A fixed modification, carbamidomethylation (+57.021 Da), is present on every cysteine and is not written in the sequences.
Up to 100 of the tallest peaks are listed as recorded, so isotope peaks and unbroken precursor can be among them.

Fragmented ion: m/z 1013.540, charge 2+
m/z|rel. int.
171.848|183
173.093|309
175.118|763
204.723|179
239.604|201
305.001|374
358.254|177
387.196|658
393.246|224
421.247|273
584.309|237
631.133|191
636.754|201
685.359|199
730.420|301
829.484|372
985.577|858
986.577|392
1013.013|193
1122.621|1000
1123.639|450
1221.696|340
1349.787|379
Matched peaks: y1+ 175.118, y7+ 730.420, y8+ 829.484, y10+ 985.577, y11+ 1122.621, y12+ 1221.696, y14+ 1349.787, b2+ 173.093, y10+ 13C 986.577
Candidates:
1) TALDEFGAVHGVVSNAGILR (confidence 90%)
PTMs: none | Monoisotopic mass: 2025.0643 Da | Cleavages seen: 8 of 19 | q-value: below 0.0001 | Protein's organism: Mycobacterium tuberculosis

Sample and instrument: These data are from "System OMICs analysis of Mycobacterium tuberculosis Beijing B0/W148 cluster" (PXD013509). Sample species: Mycobacterium tuberculosis. Conditions of this sample: material: cells; medium: Middlebrook 7H9 with OADC; extract: whole-cell lysate, in-gel trypsin digest. The sample was digested using trypsin. Spectrometer: Q Exactive.